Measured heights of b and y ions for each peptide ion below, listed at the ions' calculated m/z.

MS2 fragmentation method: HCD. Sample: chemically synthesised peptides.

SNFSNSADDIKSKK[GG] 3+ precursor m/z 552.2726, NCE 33
{1306.660, 0.01} [y11]
{1219.628, 0.03} [y10]
{1105.585, 0.09} [y9]
{1018.553, 0.14} [y8]
{947.516, 0.23} [y7]
{832.489, 0.12} [y6]
{784.389, 0.01} [y13++]
{727.368, 0.50} [y12++]
{717.462, 0.17} [y5]
{653.833, 0.90} [y11++]
{610.318, 0.59} [y10++]
{604.378, 0.34} [y4]
{553.296, 0.49} [y9++]
{509.780, 0.21} [y8++]
{476.283, 0.37} [y3]
{474.261, 0.08} [y7++]
{436.183, 0.03} [b4]
{416.748, 0.06} [y6++]
{389.251, 0.10} [y2]
{359.235, 0.12} [y5++]
{349.151, 0.10} [b3]
{302.692, 0.03} [y4++]
{261.156, 0.26} [y1]
{202.082, 1.00} [b2]
{131.081, 0.02} [y1++]

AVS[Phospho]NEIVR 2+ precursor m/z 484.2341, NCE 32
{797.355, 0.81} [y6]
{630.357, 0.74} [y5]
{581.197, 0.04} [b5]
{516.314, 0.60} [y4]
{448.716, 0.02} [y7++]
{387.271, 0.83} [y3]
{338.111, 0.10} [b3]
{274.187, 0.76} [y2]
{175.119, 1.00} [y1]
{171.113, 0.53} [b2]

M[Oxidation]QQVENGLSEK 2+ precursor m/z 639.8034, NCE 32
{1131.564, 0.09} [y10]
{1003.505, 0.63} [y9]
{916.419, 0.01} [b8]
{875.447, 1.00} [y8]
{803.335, 0.06} [b7]
{776.378, 1.00} [y7]
{647.336, 0.52} [y6]
{632.271, 0.05} [b5]
{533.293, 0.36} [y5]
{503.228, 0.15} [b4]
{476.271, 0.10} [y4]
{438.227, 0.01} [y8++]
{404.160, 0.60} [b3]
{363.187, 0.68} [y3]
{276.155, 0.17} [y2]
{276.101, 0.79} [b2]
{147.113, 0.25} [y1]